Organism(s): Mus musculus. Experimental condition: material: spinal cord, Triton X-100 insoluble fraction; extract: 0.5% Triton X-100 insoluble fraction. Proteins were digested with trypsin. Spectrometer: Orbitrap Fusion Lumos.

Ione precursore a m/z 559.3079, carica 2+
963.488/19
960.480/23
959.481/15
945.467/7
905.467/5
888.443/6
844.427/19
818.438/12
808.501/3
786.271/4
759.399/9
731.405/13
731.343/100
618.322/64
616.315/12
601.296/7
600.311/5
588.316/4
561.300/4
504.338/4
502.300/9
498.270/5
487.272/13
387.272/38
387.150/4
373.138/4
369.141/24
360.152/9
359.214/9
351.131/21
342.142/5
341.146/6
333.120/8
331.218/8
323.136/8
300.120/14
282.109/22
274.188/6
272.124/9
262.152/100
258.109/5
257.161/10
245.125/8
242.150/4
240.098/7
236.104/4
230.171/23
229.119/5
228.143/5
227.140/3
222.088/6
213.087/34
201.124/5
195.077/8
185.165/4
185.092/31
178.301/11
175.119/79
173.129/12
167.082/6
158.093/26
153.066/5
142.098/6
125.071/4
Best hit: (+229.16)-EQEDIVR
Est. probability: 0.99
Mods: a TMT 6/10/11-plex tag on the N-terminus | Formula: C44[13C]4H81N12[15N]O17 | Theoretical neutral mass: 1116.5978 Da | Mass error: +3.1 ppm | Share of listed intensity explained: 38% | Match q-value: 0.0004 | Order not fixed by the main ion series: none
Annotated peaks: y1-17 (158.093) | y1 (175.119) | intact tag (230.171) | y2-17 (257.161) | y2 (274.188) | a1 (331.218) | b1 (359.214) | internal-QED (373.138) | y3 (387.272) | b2 (487.272) | y4 (502.300) | a3 (588.316) | b3 (616.315) | b4 (731.343) | y6 (759.399) | b5 (844.427)